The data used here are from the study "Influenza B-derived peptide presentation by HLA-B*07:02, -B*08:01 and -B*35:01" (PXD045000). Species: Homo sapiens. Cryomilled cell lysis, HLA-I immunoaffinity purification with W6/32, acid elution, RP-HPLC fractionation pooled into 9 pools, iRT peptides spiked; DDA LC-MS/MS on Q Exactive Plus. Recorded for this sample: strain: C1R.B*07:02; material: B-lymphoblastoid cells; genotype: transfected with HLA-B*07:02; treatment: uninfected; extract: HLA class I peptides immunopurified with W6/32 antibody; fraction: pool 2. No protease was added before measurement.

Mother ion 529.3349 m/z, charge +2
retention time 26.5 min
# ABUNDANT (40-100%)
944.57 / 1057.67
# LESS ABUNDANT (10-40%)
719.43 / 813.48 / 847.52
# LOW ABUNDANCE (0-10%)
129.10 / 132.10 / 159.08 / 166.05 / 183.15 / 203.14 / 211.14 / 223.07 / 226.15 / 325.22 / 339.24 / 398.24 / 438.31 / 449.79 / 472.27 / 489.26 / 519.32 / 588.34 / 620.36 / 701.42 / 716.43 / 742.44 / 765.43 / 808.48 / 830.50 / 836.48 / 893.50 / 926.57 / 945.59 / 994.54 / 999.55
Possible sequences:
1. IPKVTKTSAL | confident
Chemical formula: C48H88N12O14
Precursor error: +0.9 ppm
Bond coverage: 7 of 9
Observed mass: 1056.655 Da
Labelled peaks: y1 +L = 132.10; y2 +A = 203.14; y5 +KTS = 519.32; y6 +T = 620.36; y7 +V = 719.43; y8 +K = 847.52; y9 +P = 944.57; b2 +IP = 211.14; b3 +K = 339.24; b4 +V = 438.31; b9 = 926.57; y7-H2O = 701.42; y8-NH3 = 830.50; b6-H2O++ = 325.22; a2 = 183.15; internal SA = 159.08; internal PK = 226.15